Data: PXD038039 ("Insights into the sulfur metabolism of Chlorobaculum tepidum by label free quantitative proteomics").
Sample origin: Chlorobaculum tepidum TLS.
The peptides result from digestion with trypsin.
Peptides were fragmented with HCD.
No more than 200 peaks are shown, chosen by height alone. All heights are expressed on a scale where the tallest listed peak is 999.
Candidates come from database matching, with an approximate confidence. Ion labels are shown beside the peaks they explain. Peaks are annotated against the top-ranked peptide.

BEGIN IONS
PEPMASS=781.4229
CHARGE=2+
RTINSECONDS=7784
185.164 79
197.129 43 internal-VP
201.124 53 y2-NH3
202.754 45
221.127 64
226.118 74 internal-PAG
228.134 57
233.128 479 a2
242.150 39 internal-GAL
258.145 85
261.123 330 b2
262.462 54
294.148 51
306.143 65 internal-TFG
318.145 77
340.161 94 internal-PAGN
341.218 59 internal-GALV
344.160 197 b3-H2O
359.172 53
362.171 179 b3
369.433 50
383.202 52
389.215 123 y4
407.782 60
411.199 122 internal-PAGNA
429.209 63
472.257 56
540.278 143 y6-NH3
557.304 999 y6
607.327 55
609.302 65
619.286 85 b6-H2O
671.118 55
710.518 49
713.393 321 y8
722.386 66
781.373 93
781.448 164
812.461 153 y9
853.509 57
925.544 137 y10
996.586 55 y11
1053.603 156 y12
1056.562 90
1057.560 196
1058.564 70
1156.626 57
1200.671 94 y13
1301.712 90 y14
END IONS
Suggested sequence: PYTFGALVGVPAGNAK
Confidence: 0.99
Modified residues: none
Theoretical neutral mass: 1560.8300 Da
Explained intensity: 69%
Cleavages seen: 9 of 15
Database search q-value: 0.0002
Observed mass: 1560.831 Da
Peptide ends: one end was not made by the enzyme
Residues whose order the peaks leave open: P1-Y2, G9-V10, P11-A12, G13-K16